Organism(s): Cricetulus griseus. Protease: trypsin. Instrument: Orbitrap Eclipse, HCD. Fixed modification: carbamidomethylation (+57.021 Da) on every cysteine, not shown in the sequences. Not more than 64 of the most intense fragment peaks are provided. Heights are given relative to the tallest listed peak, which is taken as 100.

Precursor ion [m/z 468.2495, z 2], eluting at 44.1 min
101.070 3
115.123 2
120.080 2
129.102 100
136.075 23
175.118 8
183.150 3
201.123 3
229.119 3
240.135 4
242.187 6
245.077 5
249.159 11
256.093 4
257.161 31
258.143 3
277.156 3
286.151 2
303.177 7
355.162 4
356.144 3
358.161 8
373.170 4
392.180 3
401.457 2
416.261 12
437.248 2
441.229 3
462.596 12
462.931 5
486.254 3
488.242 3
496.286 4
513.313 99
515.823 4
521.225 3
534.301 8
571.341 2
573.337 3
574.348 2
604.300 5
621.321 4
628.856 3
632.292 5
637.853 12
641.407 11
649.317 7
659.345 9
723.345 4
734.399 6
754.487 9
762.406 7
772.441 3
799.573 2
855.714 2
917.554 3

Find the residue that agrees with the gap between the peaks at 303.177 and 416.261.
With a residue mass of 113.084, leucine or isoleucine (L/I) matches the gap of 113.084.

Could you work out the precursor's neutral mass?
Neutral mass = 2 × (m/z − 1.00728) = 934.484 Da.

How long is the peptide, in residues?
Residues: 7.

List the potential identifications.
1. YLQDLQR: 98%

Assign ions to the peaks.
101.07 -> immonium Q | 136.08 -> immonium Y | 175.12 -> y1+ | 249.16 -> a2+ | 277.16 -> b2+ | 286.15 -> y2-NH3+ | 303.18 -> y2+ | 416.26 -> y3+ | 659.35 -> y5+
Another precursor seems to contribute: KEDLYLKPIQR, 3+, precursor 468.27. Ions: 258.14 -> b2+ | 373.17 -> b3+ | 486.25 -> b4+ | 513.31 -> y4+ | 641.41 -> y5+ | 649.32 -> b5+ | 762.41 -> b6+ | 917.55 -> y7+